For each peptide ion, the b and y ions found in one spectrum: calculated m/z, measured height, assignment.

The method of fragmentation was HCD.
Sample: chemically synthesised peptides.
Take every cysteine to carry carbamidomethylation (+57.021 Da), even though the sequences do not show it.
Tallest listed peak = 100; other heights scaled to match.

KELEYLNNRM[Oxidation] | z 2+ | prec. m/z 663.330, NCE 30
    166.0532|5 "y1+"
    258.1448|4 "b2+"
    371.2289|5 "b3+"
    436.1973|2 "y3+"
    500.2715|3 "b4+"
    550.2402|8 "y4+"
    580.8066|3 "b9++"
    663.3243|100 "y5+"
    776.4189|3 "b6+"
    826.3876|14 "y6+"
    955.4302|11 "y7+"
    1004.5048|13 "b8+"
    1068.5143|17 "y8+"
    1197.5569|8 "y9+"

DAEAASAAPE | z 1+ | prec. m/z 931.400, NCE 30
    187.0713|15 "b2+"
    245.1132|100 "y2+"
    316.1139|33 "b3+"
    316.1503|24 "y3+"
    387.1510|57 "b4+"
    458.1881|66 "b5+"
    545.2202|37 "b6+"
    616.2573|79 "b7+"
    687.2944|46 "b8+"

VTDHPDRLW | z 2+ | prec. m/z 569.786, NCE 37
    201.1234|3 "b2+"
    205.0972|4 "y1+"
    343.6847|2 "y5++"
    411.1987|3 "b7++"
    412.2141|13 "y6++"
    453.2092|4 "b4+"
    469.7276|2 "y7++"
    474.2823|13 "y3+"
    520.2514|6 "y8++"
    589.3093|4 "y4+"
    686.3621|100 "y5+"
    823.4210|19 "y6+"
    938.4479|5 "y7+"
    1039.4956|4 "y8+"

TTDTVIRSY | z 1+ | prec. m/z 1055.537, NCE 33
    203.1026|2 "b2+"
    269.1132|2 "y2+"
    318.1296|5 "b3+"
    419.1772|16 "b4+"
    425.2143|5 "y3+"
    518.2457|14 "b5+"
    538.2984|6 "y4+"
    631.3297|4 "b6+"
    637.3668|4 "y5+"
    738.4145|100 "y6+"
    787.4308|21 "b7+"
    853.4414|5 "y7+"
    874.4629|8 "b8+"
    954.4891|3 "y8+"

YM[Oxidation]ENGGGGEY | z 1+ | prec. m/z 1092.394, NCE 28
    182.0812|4 "y1+"
    311.1060|90 "b2+"
    368.1452|9 "y3+"
    425.1667|11 "y4+"
    440.1486|58 "b3+"
    482.1881|16 "y5+"
    539.2096|58 "y6+"
    554.1915|87 "b4+"
    611.2130|60 "b5+"
    653.2526|72 "y7+"
    668.2344|37 "b6+"
    725.2559|27 "b7+"
    782.2952|100 "y8+"
    911.3199|78 "b9+"
    929.3306|25 "y9+"

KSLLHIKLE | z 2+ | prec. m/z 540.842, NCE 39
    148.0604|100 "y1+"
    216.1343|19 "b2+"
    261.1445|78 "y2+"
    320.1949|19 "y5++"
    329.2183|11 "b3+"
    376.7369|7 "y6++"
    389.2395|96 "y3+"
    410.7738|15 "b7++"
    442.3024|22 "b4+"
    467.3158|15 "b8++"
    476.7949|4 "y8++"
    502.3235|30 "y4+"
    579.3613|70 "b5+"
    639.3824|41 "y5+"
    692.4454|70 "b6+"
    752.4665|11 "y6+"
    820.5403|11 "b7+"
    865.5505|7 "y7+"
    952.5826|19 "y8+"